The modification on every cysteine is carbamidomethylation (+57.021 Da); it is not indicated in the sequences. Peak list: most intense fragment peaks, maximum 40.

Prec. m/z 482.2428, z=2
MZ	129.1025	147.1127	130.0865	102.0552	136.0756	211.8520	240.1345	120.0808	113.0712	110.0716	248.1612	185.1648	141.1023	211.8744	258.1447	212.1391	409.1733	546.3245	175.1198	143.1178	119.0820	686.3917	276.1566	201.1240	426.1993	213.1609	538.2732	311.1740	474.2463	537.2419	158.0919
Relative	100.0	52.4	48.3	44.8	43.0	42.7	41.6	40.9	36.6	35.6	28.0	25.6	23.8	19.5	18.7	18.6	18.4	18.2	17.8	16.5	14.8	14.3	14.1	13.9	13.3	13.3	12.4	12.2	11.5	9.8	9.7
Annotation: y(1) +K (147.1127); y(2) +E (276.1566); b(2) +[+26.0157]-VN (240.1345); b(3) +A (311.1740); b(4) +D (426.1993); y(1)-H2O (129.1025); y(1)-NH3 (130.0865); y(2)-H2O (258.1447); b(4)-NH3 (409.1733); a(2) (212.1391); E immonium (102.0552); Y immonium (136.0756)
Plausible peptides:
* [+26.0157]-VNADYVEK (high, 90%)
Mods: an acetaldehyde adduct on the N-terminus
Theoretical neutral mass: 962.4709 Da
Error: +0.1 ppm
Share of listed intensity explained: 51%
From protein: ATP synthase subunit alpha (atpA, Q0K5M5)
Position in protein: 304-311
Species: Cupriavidus necator
Precursor neutral mass: 962.471 Da
Stretches of unproven order: V1-N2, Y5-V6

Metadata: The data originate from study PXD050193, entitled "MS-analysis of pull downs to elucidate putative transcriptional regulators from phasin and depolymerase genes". The sample was sourced from Cupriavidus necator H16. Sample details: strain: Re2058/pCB113 (derived from H16); material: promoter pull-down eluate from crude protein extract; medium: mineral salts medium with canola oil and urea; treatment: promoter DNA pull-down. Proteolytic enzyme: trypsin. MS instrument: Q Exactive HF. Peaks come from MaxQuant's processed lists, in which most multiply charged fragments are given as 1+.